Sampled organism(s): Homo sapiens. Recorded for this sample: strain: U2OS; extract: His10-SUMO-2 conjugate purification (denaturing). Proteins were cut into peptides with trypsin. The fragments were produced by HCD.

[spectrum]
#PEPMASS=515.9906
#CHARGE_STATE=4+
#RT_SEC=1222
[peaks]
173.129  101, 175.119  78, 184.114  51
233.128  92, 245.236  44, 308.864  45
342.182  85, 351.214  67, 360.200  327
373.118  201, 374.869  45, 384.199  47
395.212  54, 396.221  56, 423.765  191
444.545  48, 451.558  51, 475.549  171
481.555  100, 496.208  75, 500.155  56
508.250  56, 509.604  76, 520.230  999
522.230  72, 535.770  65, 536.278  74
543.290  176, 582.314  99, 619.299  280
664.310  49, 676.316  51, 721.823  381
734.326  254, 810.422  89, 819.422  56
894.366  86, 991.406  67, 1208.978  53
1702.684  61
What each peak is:
y1 +R 175.119
y3 +GQ 360.200
y4 +C(cam) 520.230
y5 +V 619.299
y6 +D 734.326
y7 +C(cam) 894.366
y8 +P 991.406
y8(2+) 496.208
b3 +RTH 395.212
b7 810.422
b9(2+) +PY 535.770
b11(2+) +PC(cam) 664.310
b12(2+) +D 721.823
b12(3+) 481.555
int. PC(cam)D 373.118
Possible peptides:
#1 RTHTGEKPYPC(cam)DVC(cam)GQR (confident)
Molecular formula: C84H133N29O28S2
Mass error: +0.8 ppm
Share of listed intensity explained: 62%
Bond coverage: 9 of 16
Observed mass: 2059.933 Da